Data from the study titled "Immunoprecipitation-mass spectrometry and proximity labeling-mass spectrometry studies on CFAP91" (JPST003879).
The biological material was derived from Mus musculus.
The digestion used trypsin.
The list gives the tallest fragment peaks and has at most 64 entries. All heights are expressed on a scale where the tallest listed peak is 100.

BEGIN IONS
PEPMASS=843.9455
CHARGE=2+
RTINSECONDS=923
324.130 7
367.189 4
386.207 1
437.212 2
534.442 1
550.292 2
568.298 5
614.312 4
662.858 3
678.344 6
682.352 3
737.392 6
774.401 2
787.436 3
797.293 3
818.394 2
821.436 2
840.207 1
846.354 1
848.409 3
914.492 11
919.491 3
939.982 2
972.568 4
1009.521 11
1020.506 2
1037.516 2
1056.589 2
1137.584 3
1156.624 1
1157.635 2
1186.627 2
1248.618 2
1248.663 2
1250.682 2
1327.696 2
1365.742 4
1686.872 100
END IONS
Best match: (cam)-HELLQPFNVLYEK
Probability correct: 0.40
Other candidates: H(cam)ELLQPFNVLYEK 0.20; HE(cam)LLQPFNVLYEK 0.10
Same sequence; the site is what is uncertain.
Precursor neutral mass: 1685.876 Da
Labelled peaks for the first candidate: 1686.872 (prec), 1009.521 (y8), 324.130 (b2), 678.344 (b5), 568.298 (b9++), 1137.584 (y9), 1250.682 (y10), 550.292 (b4), 1248.663 (b10), 437.212 (b3)